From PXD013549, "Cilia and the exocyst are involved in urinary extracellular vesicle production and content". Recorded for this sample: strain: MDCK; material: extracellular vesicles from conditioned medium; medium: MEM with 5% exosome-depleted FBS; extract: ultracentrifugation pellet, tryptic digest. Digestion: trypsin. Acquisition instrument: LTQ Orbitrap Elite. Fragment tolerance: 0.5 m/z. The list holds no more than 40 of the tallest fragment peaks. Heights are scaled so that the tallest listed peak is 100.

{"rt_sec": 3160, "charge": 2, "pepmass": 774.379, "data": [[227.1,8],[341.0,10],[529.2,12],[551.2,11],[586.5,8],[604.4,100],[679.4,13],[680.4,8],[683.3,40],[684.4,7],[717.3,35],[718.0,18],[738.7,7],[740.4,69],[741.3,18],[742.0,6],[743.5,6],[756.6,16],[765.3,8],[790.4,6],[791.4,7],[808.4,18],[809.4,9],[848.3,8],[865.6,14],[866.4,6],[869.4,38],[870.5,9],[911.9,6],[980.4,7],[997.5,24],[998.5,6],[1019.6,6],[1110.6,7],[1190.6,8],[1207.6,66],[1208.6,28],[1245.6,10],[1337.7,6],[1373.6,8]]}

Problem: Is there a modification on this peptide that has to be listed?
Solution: Negative.

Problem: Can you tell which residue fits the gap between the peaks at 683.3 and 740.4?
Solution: The gap equals 57.1 and corresponds to glycine (G), which has a residue mass of 57.0.

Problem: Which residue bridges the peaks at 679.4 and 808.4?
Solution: A residue mass of 129.0, that of glutamate (E), matches the observed gap of 129.0.

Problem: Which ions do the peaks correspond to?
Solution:
- y12(2+), 604.4
- y8, 740.4
- y12, 1207.6
- y7, 683.3
- y9, 869.4
- y14(2+), 717.3
- y12 M+1, 1208.6
- y10, 997.5
- y8 M+1, 741.3
- b8, 808.4
- b9, 865.6
- b7, 679.4
- y5, 529.2
- b6, 551.2
- b4, 341.0
- b13, 1245.6
- y9 M+1, 870.5
- b8 M+1, 809.4
- precursor-18(2+), 765.3
- y12-17, 1190.6
- b15, 1373.6
- b9-17, 848.3
- y11, 1110.6
- y7 M+1, 684.4
- y10-17, 980.4
- b8-17, 791.4
- b8-18, 790.4
- y10 M+1, 998.5
- b11, 1019.6
- b9 M+1, 866.4

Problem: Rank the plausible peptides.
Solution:
1. GGPEPLQEGPGPEGAR [99%]

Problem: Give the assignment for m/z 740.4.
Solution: That's y8 at m/z 740.4, in other words the last 8 residues (GPGPEGAR), charge 1+.